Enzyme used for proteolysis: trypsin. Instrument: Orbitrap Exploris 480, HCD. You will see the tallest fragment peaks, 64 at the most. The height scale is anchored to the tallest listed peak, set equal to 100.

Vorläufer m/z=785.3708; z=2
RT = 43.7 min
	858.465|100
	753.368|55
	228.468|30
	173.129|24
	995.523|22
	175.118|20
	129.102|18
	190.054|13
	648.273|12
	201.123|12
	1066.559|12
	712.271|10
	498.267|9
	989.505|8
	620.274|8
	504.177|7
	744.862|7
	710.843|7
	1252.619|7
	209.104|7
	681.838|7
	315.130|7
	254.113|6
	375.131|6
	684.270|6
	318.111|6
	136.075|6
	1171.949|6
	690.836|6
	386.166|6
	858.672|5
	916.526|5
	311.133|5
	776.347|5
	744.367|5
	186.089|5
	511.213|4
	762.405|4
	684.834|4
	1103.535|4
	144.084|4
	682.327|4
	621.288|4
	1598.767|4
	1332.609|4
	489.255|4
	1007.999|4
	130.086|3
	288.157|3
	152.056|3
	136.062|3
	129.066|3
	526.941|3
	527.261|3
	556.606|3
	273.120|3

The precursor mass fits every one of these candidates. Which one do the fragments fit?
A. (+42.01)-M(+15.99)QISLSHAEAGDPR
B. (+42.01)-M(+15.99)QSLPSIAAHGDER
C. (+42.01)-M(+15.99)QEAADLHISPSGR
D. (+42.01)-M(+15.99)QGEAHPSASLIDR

D, which is (+42.01)-M(+15.99)QGEAHPSASLIDR. Tally of matched b and y ions: 5 for A, 5 for B, 5 for C and 12 for D.

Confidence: 0.99
Ions assigned:
175.118 y1
858.465 y8
995.523 y9
498.267 y9++
1066.559 y10
1252.619 y12
690.836 y13++
190.054 b1
318.111 b2
375.131 b3
504.177 b4
712.271 b6
273.120 y2-NH3
489.255 y9-H2O++
681.838 y13-H2O++
682.327 y13-NH3++
254.113 b2-CH4SO
311.133 b3-CH4SO
511.213 b5-CH4SO
648.273 b6-CH4SO
684.270 a6
753.368 p-CH4SO++
173.129 int. SL-CO
201.123 int. SL
209.104 int. AH
315.130 int. QGE
386.166 int. QGEA